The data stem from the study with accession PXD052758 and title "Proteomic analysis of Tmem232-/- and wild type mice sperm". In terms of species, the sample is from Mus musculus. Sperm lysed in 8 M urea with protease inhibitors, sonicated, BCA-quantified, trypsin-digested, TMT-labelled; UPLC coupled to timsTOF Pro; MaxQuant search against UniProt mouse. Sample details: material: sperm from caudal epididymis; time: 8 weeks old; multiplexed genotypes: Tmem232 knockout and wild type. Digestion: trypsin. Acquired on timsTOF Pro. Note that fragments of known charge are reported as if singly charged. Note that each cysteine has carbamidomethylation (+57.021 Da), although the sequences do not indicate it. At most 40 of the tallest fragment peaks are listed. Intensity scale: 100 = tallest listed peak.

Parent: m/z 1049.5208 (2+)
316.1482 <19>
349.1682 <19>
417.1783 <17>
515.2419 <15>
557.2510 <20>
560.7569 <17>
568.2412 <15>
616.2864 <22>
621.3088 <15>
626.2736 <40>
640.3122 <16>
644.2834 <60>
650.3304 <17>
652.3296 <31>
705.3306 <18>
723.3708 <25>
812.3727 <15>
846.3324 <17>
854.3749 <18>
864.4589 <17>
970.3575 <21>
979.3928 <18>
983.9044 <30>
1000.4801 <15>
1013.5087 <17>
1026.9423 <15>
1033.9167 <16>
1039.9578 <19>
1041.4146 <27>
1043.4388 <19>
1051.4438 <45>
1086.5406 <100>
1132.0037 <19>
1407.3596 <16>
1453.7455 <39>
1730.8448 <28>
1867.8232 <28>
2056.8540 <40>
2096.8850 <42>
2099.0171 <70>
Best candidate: VDVGGSEPASLSYLAFEGATK
Posterior probability: 90%
Modifications: none | Chemical formula: C93H144N22O33 | Monoisotopic mass: 2097.0266 Da | Intensity explained: 29% | Cleavages seen: 6 of 20 | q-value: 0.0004 | From protein: Exosome complex component RRP40 (Exosc3, Q7TQK4) | Location: 130-150 | Observed mass: 2097.027 Da | Order not fixed by the main ion series: V1-S6, P8-A9, S10-L11, S12-L14, F16-K21
Labelled peaks: 515.2419: b6, 616.2864: a7, 626.2736: b7-H2O, 644.2834: b7, 652.3296: y6, 723.3708: y7, 812.3727: b9, 1086.5406: y10